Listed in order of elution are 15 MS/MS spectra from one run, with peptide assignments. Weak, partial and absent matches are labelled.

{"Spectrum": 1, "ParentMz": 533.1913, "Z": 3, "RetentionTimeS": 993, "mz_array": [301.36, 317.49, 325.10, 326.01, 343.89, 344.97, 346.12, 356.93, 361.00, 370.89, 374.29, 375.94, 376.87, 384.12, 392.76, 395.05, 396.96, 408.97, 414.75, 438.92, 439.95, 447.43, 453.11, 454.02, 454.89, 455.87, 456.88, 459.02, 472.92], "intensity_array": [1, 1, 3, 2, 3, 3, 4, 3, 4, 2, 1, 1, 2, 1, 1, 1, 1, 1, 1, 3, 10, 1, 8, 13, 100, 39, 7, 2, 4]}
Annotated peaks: none
Top candidate: unknown

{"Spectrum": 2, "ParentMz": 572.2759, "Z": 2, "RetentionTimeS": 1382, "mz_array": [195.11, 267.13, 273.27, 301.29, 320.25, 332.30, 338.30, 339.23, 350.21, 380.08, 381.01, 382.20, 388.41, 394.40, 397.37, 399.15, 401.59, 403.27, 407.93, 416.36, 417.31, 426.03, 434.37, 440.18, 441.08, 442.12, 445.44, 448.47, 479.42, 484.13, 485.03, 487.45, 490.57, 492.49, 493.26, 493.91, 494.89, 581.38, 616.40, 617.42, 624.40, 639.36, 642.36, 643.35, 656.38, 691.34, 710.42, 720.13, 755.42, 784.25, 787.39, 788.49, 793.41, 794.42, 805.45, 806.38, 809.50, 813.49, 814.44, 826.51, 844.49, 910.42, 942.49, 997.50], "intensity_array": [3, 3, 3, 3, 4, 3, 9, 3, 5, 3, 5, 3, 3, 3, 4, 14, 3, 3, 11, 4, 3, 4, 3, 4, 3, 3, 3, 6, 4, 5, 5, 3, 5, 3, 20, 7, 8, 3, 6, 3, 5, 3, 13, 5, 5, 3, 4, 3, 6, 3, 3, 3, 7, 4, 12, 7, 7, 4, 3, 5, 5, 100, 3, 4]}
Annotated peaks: none
Top candidate: no confident match

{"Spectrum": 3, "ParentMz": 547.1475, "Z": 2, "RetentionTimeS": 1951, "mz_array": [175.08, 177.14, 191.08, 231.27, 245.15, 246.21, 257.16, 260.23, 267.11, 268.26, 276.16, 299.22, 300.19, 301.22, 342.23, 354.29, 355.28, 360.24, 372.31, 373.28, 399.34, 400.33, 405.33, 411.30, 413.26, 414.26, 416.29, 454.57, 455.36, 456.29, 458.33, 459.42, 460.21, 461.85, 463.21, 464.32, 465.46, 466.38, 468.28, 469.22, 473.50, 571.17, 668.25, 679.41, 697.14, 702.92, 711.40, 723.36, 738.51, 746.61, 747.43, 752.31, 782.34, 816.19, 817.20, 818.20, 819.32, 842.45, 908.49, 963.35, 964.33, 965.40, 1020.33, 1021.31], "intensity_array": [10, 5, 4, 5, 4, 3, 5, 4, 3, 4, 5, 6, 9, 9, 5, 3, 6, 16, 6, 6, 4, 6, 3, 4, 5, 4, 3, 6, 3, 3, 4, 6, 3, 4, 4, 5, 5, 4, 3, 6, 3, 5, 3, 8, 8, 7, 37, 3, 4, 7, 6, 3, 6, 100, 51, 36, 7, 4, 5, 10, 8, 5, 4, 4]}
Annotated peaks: none
Top candidate: none found

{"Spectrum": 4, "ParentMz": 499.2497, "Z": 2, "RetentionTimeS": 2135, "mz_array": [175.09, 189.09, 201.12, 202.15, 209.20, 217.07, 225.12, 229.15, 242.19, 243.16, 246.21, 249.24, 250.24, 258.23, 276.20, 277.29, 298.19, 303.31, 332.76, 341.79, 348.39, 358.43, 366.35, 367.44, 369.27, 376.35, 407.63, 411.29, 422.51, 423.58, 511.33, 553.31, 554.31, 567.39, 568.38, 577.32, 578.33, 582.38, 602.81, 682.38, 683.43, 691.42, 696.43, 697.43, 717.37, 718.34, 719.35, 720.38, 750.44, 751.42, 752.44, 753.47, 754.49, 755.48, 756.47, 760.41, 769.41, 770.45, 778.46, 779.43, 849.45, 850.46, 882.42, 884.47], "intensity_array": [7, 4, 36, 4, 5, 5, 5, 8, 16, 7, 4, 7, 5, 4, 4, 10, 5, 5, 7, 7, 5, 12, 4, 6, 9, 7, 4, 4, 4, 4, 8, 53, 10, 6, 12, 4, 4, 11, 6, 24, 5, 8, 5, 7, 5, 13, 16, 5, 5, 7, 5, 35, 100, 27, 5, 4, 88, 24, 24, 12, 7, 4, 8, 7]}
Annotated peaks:
175.09 → y1
201.12 → a2
229.15 → b2
277.29 → y4++
298.19 → b3-H2O
303.31 → y2
553.31 → y4
554.31 → y4 iso1
682.38 → y5
683.43 → y5 iso1
751.42 → y6-H2O
769.41 → y6
770.45 → y6 iso1
882.42 → y7
Top candidate: DISESYKR
Match confidence: strong
Molecular formula: C42H68N12O16
Precursor mass error: -2.8 ppm
Cleavages seen: 6 of 7
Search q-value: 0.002

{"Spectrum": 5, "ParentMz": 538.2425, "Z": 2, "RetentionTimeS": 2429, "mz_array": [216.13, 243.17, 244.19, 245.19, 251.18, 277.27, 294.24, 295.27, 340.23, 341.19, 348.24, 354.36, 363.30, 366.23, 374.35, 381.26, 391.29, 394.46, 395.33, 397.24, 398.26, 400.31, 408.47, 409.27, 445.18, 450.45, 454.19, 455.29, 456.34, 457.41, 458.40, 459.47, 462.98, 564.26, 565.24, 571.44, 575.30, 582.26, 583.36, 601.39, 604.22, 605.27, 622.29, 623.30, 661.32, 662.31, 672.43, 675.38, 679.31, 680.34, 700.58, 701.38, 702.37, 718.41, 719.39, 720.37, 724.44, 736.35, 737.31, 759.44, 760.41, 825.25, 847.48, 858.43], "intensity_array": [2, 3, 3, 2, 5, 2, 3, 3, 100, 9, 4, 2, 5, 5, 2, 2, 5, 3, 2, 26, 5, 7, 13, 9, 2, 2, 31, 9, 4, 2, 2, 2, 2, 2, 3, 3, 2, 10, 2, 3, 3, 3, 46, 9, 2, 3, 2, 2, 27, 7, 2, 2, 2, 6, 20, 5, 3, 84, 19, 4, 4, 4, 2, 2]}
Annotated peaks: none
Top candidate: not identified

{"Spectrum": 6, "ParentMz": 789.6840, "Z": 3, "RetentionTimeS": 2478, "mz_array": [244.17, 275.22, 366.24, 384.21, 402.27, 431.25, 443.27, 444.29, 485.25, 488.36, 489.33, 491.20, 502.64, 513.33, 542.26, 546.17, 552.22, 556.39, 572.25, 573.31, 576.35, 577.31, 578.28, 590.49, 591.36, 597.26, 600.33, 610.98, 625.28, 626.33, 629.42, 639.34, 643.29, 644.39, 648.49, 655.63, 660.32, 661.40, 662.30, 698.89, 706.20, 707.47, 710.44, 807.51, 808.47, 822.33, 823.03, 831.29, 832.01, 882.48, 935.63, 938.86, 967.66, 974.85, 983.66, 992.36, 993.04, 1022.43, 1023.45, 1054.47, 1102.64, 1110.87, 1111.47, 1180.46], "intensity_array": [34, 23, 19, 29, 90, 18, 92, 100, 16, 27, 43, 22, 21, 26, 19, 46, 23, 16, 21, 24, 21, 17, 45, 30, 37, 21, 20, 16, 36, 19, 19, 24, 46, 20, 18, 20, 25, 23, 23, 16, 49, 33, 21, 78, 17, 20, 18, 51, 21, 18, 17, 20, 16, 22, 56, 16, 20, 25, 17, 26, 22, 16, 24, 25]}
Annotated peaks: none
Top candidate: no confident match

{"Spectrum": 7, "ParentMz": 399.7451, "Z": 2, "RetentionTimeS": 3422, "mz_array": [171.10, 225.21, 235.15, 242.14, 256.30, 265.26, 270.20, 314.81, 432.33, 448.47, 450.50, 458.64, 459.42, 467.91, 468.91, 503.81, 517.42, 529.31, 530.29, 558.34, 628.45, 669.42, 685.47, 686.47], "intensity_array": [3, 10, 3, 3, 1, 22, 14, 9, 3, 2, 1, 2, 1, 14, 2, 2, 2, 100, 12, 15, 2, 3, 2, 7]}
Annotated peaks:
171.10 → b2
242.14 → a3
265.26 → y5++
270.20 → b3
314.81 → y6++
432.33 → y4
529.31 → y5
530.29 → y5 iso1
685.47 → y7
Top candidate: LGVPGTVR
Match confidence: strong
Molecular formula: C35H63N11O10
Precursor mass error: -0.4 ppm
Cleavages seen: 4 of 7
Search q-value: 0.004

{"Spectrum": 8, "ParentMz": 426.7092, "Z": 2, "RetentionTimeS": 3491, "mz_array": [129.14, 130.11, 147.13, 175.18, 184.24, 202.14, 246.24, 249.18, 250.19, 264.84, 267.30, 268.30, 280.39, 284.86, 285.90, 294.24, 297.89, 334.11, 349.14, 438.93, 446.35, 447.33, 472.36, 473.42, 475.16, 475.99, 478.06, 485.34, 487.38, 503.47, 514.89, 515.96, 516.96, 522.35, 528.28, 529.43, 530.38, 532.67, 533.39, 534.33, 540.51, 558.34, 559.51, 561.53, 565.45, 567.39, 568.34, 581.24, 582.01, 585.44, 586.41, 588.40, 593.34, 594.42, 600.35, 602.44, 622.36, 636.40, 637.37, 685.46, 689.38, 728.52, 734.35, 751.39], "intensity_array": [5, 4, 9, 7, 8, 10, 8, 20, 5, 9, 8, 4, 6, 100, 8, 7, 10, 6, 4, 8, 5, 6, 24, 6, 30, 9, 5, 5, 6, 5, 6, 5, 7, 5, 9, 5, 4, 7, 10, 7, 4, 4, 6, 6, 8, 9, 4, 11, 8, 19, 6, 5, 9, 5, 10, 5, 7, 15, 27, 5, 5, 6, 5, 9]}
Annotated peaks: none
Top candidate: no peptide assigned

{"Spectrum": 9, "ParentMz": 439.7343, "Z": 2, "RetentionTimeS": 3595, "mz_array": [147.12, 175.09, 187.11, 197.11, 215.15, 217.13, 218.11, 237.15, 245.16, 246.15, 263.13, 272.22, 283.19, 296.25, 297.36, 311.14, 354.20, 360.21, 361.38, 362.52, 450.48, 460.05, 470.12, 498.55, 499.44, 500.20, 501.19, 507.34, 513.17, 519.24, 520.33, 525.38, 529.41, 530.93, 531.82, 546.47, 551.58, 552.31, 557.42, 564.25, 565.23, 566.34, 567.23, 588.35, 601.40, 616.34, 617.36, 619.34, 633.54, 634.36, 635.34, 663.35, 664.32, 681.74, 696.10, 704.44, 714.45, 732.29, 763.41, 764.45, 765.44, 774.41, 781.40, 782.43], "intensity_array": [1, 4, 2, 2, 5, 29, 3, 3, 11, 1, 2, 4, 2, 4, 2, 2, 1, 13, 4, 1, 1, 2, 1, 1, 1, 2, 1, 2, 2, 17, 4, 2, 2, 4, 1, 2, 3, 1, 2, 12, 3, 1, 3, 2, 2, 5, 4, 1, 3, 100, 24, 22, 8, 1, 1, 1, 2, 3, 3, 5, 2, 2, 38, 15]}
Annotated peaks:
217.13 → a2
245.16 → b2
616.34 → b5-NH3
633.54 → b5
634.36 → y5
635.34 → y5 iso1
714.45 → b6-H2O
732.29 → b6
763.41 → y6
Top candidate: DEQFLVK
Match confidence: weak

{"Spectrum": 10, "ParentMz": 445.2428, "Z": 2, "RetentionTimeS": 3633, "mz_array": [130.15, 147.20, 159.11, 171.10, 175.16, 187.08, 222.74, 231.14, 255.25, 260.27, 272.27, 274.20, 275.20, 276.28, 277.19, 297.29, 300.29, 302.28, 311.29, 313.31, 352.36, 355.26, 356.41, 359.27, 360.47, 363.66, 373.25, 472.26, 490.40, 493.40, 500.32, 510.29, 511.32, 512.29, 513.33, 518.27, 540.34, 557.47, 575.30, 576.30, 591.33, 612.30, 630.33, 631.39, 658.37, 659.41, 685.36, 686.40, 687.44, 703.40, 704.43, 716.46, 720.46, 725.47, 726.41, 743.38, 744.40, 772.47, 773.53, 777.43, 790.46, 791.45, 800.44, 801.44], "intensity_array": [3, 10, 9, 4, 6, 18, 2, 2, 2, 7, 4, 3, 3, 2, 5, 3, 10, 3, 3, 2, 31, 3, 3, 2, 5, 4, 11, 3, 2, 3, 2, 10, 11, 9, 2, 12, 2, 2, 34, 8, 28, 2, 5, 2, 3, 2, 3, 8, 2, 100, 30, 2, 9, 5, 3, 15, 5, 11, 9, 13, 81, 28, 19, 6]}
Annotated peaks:
130.15 → y1-NH3
147.20 → y1
187.08 → b2
260.27 → y2
297.29 → b3-H2O
352.36 → y5++
575.30 → y4
576.30 → y4 iso1
612.30 → b5-H2O
630.33 → b5
631.39 → b5 iso1
685.36 → y5-H2O
686.40 → y5-NH3
687.44 → y5-NH3 iso1
703.40 → y5
704.43 → y5 iso1
725.47 → b6-H2O
743.38 → b6
744.40 → b6 iso1
772.47 → y6-H2O
790.46 → y6
791.45 → y6 iso1
Top candidate: VSQEWIK
Match confidence: moderate

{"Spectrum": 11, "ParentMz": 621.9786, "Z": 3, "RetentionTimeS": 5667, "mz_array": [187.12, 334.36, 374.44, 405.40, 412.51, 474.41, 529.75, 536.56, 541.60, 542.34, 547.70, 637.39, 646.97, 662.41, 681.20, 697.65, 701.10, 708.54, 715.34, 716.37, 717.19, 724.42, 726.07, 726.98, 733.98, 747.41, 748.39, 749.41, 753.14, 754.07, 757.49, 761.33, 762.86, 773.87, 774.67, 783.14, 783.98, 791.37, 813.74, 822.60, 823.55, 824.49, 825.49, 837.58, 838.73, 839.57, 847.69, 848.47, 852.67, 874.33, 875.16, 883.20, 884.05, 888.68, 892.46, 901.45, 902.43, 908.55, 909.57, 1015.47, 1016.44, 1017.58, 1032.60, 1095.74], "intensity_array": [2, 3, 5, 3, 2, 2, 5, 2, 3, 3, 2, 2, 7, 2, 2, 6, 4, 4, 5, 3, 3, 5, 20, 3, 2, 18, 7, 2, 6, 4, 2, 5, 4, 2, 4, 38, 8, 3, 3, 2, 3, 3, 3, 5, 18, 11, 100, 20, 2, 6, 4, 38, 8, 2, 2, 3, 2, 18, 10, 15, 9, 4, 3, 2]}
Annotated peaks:
646.97 → y10++
726.07 → y12++
747.41 → y6
748.39 → y6 iso1
783.14 → y13++
838.73 → y14-H2O++ or y14-NH3++
847.69 → y14++
883.20 → y15++
Top candidate: VAENGTIRFEPESWTK
Match confidence: strong
Molecular formula: C83H126N22O27
Precursor mass error: -1.2 ppm
Cleavages seen: 6 of 15
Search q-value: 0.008

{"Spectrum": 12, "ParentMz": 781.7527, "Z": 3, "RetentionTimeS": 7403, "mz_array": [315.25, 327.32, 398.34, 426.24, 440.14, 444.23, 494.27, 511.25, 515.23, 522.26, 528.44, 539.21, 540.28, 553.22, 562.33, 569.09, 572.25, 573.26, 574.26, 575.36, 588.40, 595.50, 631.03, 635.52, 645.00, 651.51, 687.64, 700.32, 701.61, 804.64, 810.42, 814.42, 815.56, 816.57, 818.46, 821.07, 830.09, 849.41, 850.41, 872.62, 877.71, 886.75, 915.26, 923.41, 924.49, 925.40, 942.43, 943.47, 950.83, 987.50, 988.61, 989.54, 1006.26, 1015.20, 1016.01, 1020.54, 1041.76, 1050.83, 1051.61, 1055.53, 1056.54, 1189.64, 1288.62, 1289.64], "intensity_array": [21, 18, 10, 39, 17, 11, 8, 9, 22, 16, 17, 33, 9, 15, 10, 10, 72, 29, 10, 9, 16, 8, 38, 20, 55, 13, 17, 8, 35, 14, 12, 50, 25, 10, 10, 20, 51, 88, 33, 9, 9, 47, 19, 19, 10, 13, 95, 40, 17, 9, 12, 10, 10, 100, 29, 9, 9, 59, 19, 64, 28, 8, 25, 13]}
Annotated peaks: none
Top candidate: none found

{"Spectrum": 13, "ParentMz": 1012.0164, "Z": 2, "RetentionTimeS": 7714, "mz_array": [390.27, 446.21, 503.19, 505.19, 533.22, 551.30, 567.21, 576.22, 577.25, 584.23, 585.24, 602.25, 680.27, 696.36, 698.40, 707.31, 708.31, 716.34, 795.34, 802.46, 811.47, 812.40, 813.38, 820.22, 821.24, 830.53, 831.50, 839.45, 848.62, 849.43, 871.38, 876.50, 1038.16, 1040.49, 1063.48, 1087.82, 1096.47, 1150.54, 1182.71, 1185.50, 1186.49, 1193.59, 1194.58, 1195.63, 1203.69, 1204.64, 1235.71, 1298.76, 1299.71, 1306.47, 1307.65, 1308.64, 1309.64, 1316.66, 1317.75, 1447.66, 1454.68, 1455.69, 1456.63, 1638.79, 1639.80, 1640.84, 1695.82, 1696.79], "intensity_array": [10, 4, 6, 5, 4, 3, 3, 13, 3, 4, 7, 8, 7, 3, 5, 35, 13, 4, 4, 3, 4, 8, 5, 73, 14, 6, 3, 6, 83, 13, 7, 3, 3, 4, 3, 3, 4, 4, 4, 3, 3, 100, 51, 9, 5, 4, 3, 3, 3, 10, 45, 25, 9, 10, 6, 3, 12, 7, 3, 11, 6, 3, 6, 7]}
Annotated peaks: none
Top candidate: no peptide assigned

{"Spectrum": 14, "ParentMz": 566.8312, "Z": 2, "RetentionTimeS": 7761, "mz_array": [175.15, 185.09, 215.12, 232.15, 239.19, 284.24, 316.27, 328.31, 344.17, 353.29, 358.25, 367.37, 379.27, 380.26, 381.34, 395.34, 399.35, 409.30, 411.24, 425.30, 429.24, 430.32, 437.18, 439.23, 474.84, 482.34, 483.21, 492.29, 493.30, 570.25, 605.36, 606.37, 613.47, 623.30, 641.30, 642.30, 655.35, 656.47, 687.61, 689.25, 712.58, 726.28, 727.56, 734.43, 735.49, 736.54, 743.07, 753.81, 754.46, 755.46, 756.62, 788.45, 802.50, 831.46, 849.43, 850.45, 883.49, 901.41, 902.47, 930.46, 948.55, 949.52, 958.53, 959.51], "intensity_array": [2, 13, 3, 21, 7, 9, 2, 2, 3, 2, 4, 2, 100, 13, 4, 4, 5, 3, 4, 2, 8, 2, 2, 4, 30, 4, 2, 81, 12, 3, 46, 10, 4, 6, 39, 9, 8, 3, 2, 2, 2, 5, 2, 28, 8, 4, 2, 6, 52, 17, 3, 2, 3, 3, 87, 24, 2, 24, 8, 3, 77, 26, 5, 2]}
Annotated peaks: none
Top candidate: no reliable match

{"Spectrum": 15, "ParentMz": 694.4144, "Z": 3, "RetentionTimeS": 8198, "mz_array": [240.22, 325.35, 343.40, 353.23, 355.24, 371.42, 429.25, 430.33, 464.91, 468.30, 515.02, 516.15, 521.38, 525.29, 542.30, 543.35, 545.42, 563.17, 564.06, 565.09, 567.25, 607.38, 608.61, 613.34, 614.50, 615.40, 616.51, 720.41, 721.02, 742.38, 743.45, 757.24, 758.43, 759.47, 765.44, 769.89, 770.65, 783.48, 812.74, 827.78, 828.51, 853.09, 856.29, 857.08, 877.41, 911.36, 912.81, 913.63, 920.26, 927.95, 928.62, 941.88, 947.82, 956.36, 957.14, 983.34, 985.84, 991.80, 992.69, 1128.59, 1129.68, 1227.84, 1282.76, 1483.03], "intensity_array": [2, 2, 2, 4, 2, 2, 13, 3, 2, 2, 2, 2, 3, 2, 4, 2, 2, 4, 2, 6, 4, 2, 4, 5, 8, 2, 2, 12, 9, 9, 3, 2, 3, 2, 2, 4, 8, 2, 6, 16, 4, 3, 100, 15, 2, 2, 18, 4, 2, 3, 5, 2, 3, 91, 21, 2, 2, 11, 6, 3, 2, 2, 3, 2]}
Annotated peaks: none
Top candidate: none found

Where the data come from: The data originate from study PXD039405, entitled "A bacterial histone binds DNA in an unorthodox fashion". Sample details: organism: Bdellovibrio bacteriovorus; material: cells; extract: sucrose gradient top fraction (soluble cytosolic proteins); method: LTQ Orbitrap Velos, CID, 120 min stepped gradient. Cleavage enzyme: trypsin. These are CID spectra. Low-resolution MS/MS; allow 0.5 m/z on fragment masses.